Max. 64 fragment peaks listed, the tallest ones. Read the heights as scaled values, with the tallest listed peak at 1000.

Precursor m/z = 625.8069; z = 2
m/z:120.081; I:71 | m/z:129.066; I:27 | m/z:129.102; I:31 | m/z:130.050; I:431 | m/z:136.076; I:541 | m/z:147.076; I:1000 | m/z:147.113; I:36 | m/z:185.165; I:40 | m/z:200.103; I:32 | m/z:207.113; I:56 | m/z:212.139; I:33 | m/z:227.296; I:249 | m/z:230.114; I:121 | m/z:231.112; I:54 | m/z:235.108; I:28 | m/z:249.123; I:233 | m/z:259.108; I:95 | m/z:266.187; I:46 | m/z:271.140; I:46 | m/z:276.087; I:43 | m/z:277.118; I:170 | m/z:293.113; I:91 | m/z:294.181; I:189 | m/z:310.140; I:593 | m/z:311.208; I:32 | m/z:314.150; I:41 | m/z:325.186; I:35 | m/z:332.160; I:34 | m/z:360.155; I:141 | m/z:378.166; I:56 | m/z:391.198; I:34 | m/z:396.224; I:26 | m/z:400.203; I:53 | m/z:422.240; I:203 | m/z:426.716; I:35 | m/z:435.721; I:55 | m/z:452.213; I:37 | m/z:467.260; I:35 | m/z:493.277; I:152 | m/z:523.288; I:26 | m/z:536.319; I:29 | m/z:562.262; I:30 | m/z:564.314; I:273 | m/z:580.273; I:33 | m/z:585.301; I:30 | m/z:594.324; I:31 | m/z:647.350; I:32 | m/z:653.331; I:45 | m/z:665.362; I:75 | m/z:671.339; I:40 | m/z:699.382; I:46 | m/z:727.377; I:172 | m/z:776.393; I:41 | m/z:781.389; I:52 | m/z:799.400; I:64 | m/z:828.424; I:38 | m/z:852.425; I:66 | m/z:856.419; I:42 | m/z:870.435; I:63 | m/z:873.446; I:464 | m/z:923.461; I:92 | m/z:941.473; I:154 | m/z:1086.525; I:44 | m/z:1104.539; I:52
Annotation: 147.076 -> y1 | 310.140 -> y2 | 452.213 -> y4 | 580.273 -> y5 | 776.393 -> y7 | 873.446 -> y8 | 277.118 -> b2 | 378.166 -> b3 | 671.339 -> b6 | 799.400 -> b7 | 870.435 -> b8 | 941.473 -> b9 | 1104.539 -> b10 | 129.066 -> y1-H2O | 130.050 -> y1-NH3 | 293.113 -> y2-NH3 | 856.419 -> y8-NH3 | 259.108 -> b2-H2O | 360.155 -> b3-H2O | 653.331 -> b6-H2O | 781.389 -> b7-H2O | 852.425 -> b8-H2O | 923.461 -> b9-H2O | 1086.525 -> b10-H2O | 249.123 -> a2 | 200.103 -> internal-QA | 207.113 -> internal-AY-CO | 235.108 -> internal-AY | 271.140 -> internal-QAA | 294.181 -> internal-PPV | 325.186 -> internal-PVQ | 396.224 -> internal-PVQA | 422.240 -> internal-PPVQ | 467.260 -> internal-PVQAA | 493.277 -> internal-PPVQA | 564.314 -> internal-PPVQAA | 120.081 -> imm. F | 136.076 -> imm. Y
Putative IDs:
- EFTPPVQAAYQ | 99%
Elemental formula: C58H83N13O18 | Precursor mass error: +1.1 ppm | Share of listed intensity explained: 80% | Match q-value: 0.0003 | Organism: Homo sapiens | Observed mass: 1249.599 Da | Specificity: one end was not made by the enzyme | Order not shown by the fragments: E1-F2, P5-V6

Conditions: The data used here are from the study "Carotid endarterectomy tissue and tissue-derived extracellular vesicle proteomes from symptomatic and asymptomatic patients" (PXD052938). Species of origin: Homo sapiens. Proteolysis: trypsin. The instrument was Orbitrap Exploris 480, and the fragmentation method was HCD.